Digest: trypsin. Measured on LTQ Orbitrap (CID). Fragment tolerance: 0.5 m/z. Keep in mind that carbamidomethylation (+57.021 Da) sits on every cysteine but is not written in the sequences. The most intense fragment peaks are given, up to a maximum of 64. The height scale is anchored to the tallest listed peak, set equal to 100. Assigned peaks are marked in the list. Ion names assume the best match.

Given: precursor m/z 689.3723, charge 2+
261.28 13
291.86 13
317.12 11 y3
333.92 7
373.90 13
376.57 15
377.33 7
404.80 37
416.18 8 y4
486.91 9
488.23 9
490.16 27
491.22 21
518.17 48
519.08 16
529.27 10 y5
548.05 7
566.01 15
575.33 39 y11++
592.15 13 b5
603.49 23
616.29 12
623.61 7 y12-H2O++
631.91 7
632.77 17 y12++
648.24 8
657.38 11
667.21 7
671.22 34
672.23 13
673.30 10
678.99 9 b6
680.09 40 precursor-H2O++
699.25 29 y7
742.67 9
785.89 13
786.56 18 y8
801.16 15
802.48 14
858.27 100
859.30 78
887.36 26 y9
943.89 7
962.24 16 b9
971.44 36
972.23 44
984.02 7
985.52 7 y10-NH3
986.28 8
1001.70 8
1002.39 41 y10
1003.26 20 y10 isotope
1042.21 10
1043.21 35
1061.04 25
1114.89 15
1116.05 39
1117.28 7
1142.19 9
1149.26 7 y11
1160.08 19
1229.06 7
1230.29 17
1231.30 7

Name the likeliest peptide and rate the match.
IDM[Oxidation]DTSGLLVVAK
Estimated confidence: near certain

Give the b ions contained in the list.
b5, b6 and b9.

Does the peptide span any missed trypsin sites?
None were missed.

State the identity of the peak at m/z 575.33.
The peak at m/z 575.33 belongs to y11++, i.e. the last 11 residues (MDTSGLLVVAK), charge 2+.

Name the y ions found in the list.
y3, y4, y5, y7, y8, y9, y10, y11 and y12.